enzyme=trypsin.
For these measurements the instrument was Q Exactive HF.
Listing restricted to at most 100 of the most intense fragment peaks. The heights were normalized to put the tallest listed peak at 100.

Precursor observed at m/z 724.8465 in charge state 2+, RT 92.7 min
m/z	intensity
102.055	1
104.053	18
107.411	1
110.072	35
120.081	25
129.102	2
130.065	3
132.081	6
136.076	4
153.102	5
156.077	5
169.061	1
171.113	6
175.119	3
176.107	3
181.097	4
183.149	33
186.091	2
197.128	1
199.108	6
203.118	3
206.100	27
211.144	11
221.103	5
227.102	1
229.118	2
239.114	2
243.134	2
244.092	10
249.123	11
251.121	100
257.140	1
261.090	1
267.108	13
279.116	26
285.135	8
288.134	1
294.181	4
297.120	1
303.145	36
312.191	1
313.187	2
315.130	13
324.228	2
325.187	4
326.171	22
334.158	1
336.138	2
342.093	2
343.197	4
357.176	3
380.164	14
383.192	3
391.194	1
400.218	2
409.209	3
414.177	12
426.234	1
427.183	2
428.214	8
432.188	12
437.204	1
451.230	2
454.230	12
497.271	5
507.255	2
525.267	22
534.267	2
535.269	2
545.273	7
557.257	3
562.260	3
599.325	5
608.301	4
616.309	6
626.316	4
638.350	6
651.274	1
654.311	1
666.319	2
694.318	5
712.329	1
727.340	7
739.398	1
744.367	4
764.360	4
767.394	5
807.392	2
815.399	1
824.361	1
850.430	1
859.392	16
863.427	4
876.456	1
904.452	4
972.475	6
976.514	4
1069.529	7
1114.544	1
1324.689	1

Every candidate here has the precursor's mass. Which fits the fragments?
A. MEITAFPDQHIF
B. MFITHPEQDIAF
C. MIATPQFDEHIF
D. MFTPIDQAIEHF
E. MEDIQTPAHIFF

(D)

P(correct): 99%
What each peak is: {"immonium E": 102.055, "immonium M": 104.053, "immonium H": 110.072, "immonium F": 120.081, "int. TP-CO": 171.113, "int. TP-H2O": 181.097, "int. PI-CO": 183.149, "int. TP": 199.108, "int. PI": 211.144, "int. ID": 229.118, "int. EH-CO": 239.114, "int. IE": 243.134, "int. DQ": 244.092, "int. FT": 249.123, "a2": 251.121, "int. EH": 267.108, "b2": 279.116, "y2-H2O": 285.135, "int. TPI-H2O": 294.181, "y2": 303.145, "int. TPI": 312.191, "int. QAI": 313.187, "int. DQA": 315.130, "int. PID": 326.171, "int. IDQ": 357.176, "b3": 380.164, "y3-H2O": 414.177, "int. IDQA": 428.214, "y3": 432.188, "int. AIEH": 451.230, "int. PIDQ": 454.230, "int. PIDQA": 525.267, "y9++": 535.269, "y4": 545.273, "y5": 616.309, "int. PIDQAI": 638.350, "y6-NH3": 727.340, "y6": 744.367, "y7": 859.392, "y8": 972.475, "y9": 1069.529}